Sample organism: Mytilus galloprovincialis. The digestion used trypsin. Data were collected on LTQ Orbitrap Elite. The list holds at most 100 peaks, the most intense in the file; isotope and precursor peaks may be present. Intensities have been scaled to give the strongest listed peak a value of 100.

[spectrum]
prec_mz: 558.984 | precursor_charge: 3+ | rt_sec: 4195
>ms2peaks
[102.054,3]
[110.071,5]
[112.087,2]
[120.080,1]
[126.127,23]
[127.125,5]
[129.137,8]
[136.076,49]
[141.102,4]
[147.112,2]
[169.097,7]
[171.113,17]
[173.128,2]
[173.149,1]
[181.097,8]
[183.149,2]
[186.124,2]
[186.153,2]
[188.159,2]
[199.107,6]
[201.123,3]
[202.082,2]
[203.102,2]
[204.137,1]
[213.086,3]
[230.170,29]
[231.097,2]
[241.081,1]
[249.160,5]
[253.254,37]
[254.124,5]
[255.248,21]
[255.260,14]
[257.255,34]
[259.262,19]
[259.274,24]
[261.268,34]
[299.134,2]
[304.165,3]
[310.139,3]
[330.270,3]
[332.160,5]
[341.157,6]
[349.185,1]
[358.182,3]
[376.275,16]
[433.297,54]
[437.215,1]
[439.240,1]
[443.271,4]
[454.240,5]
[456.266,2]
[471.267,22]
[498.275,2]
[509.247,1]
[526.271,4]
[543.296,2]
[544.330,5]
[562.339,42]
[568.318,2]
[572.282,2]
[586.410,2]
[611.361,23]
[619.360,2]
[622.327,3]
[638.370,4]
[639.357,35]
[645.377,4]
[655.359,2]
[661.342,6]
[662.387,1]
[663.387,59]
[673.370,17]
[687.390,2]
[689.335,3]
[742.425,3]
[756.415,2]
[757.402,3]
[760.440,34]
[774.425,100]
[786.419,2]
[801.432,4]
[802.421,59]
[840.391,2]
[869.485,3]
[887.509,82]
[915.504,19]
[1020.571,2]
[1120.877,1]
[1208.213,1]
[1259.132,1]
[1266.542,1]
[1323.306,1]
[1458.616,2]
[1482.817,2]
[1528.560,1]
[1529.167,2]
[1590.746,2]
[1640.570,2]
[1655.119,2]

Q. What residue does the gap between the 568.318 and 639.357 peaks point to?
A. The gap is 71.039, which matches alanine (A), residue mass 71.037.

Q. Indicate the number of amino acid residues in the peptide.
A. The peptide has 13 residues.

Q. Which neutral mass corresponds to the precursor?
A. From (m/z − 1.00728) × 3 we get 1673.930 Da.

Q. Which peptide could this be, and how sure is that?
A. LSNRPAYLPTEGK(tmt)
Certainty: almost certain
Alternatives: none

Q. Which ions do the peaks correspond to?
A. 102.05 = E immonium, 112.09 = R-NH3 immonium, 126.13 = tag reporter, 127.13 = tag reporter, 129.14 = tag reporter, 136.08 = Y immonium, 141.10 = PA-CO internal, 169.10 = PA internal, 171.11 = PT-CO internal, 173.13 = a2, 181.10 = PT-H2O internal, 199.11 = PT internal, 201.12 = b2, 202.08 = SN internal, 203.10 = TE-CO internal, 213.09 = TE-H2O internal, 230.17 = tag ion, 231.10 = TE internal, 332.16 = PAY internal, 358.18 = SNR internal, 376.28 = y1, 433.30 = y2, 439.24 = NRPA internal, 443.27 = a4, 454.24 = b4-NH3, 471.27 = b4, 544.33 = y3-H2O, 562.34 = y3, 568.32 = b5, 611.36 = a6, 622.33 = b6-NH3, 639.36 = b6, 645.38 = y4-H2O, 663.39 = y4, 742.43 = y5-H2O, 760.44 = y5, 774.43 = a7, 802.42 = b7, 887.51 = a8, 915.50 = b8

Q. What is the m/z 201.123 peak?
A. It is b2 at m/z 201.123: the first 2 residues (LS), charge 1+.

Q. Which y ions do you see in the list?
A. y1, y2, y3, y4 and y5.

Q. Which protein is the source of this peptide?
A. Actinin alpha (MGAL_10B074205, A0A8B6H3U1), residues 157 to 169.

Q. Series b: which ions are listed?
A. b2, b4, b5, b6, b7 and b8.